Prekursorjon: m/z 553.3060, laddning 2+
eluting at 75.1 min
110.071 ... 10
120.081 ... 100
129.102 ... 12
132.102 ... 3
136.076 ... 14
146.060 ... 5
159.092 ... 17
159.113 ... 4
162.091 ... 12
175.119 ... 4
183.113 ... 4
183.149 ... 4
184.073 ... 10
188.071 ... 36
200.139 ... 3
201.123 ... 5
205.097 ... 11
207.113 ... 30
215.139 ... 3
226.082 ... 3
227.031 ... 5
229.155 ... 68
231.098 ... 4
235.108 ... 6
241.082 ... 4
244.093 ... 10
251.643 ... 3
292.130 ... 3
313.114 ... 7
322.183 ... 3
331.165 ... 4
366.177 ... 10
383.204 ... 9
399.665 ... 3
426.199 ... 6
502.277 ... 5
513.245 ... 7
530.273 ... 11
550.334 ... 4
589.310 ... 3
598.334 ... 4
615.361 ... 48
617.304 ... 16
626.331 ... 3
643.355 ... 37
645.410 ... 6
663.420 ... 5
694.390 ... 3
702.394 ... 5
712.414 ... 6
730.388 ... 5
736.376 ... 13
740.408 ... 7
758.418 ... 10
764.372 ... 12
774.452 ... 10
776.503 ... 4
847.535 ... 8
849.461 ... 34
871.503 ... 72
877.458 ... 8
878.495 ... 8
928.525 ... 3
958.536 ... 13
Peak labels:
120.08,imm(F)
132.10,y1
207.11,a2
229.16,y2
235.11,b2
383.20,int. PER
530.27,int. PERF
589.31,a5
617.30,b5
643.36,int. PERFL
645.41,y5
736.38,a6
740.41,int. PERFLP
764.37,b6
774.45,y6
849.46,a7
871.50,y7
877.46,b7
958.54,y8
Likeliest peptide: FSPERFLPL
Reliability: 99%
Competing matches: none
Chemical formula: C54H80N12O13
Calculated mass: 1104.5968 Da
Mass error: +0.6 ppm
Matched intensity: 57%
Backbone bonds with an ion: 8 of 8
Protein: E3 ubiquitin-protein ligase RBBP6 (RBBP6, Q7Z6E9)
Measured neutral mass: 1104.597 Da
Order taken from the database: none

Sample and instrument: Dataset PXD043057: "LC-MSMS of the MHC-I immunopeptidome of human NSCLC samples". Source organism: Homo sapiens. Sample conditions: material: lung tumor tissue; clinical group: non-small cell lung carcinoma; extract: MHC class I immunoprecipitation (W6/32), eluted peptides. Peptides analyzed as is, no protease digest. The mass spectrometer was orbitrap.